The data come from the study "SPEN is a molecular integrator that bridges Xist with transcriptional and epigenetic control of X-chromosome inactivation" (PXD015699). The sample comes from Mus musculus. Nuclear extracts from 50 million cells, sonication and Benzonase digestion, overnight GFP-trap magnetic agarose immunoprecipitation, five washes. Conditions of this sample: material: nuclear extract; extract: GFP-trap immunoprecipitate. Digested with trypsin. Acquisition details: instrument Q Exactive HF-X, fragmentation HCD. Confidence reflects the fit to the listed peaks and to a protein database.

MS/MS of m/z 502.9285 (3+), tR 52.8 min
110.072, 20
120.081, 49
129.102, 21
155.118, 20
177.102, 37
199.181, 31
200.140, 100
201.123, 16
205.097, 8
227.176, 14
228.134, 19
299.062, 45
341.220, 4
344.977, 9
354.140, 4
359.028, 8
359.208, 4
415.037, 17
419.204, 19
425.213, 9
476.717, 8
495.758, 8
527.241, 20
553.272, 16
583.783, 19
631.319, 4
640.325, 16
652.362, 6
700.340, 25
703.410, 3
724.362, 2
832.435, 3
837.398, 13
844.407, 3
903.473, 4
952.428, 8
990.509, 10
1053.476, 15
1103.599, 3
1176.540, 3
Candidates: {"NILLTDHFQYSR": "99%"}
Formula: C68H103N19O20 | Calculated monoisotopic mass: 1505.7627 Da | Mass error: +0.7 ppm | Backbone bonds with an ion: 8 of 11 | From protein: Solute carrier family 35 member E1 (Slc35e1, Q8CD26) | Observed mass: 1505.764 Da | Order taken from the database: N1-I2, Y10-R12
Labelled peaks:
425.213 y3 +YSR
553.272 y4 +Q
700.340 y5 +F
837.398 y6 +H
419.204 y6(2+)
952.428 y7 +D
476.717 y7(2+)
1053.476 y8 +T
527.241 y8(2+)
583.783 y9(2+) +L
640.325 y10(2+) +L
228.134 b2 +NI
341.220 b3 +L
631.319 y10-H2O(2+)
652.362 b6-H2O
200.140 a2
199.181 int IL-CO
227.176 int IL
354.140 int TDH
110.072 Imm-H
120.081 Imm-F